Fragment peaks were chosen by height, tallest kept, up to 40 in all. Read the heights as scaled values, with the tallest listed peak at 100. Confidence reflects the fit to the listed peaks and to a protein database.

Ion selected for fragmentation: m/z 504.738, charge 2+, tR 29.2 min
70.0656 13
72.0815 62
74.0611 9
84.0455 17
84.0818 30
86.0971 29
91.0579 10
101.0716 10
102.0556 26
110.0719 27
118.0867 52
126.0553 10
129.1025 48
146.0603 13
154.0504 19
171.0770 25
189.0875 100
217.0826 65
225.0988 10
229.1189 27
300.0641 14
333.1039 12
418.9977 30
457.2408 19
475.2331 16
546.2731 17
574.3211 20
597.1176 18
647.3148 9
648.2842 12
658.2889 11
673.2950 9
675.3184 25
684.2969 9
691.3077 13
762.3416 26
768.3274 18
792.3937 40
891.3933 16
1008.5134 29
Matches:
- SESMKQAEV	0.99
Modifications: none | Elemental formula: C40H69N11O17S | Theoretical neutral mass: 1007.4594 Da | Intensity explained: 57% | Protein match: WD repeat-containing protein 35 (WDR35, Q9P2L0) | Organism: Homo sapiens | Neutral mass: 1007.461 Da | Residues whose order the peaks leave open: S1-E2, S3-M4, K5-Q6
What each peak is:
a2 189.0875
b2 217.0826
imm. V 72.0815
y1 118.0867
y7 792.3937
imm. K-NH3 84.0818
y2-H2O 229.1189
imm. E 102.0556
b7 762.3416
y5 574.3211
KQAE internal 457.2408
imm. E-H2O 84.0455
SMKQ internal 475.2331
b8 891.3933
b6 691.3077
imm. Q 101.0716
b6-H2O 673.2950

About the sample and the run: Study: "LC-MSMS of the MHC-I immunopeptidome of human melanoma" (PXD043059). Species: Homo sapiens. Sample conditions: extract: MHC class I immunoprecipitated peptides. No enzymatic digestion preceded the measurement of these peptides. Which instrument? orbitrap.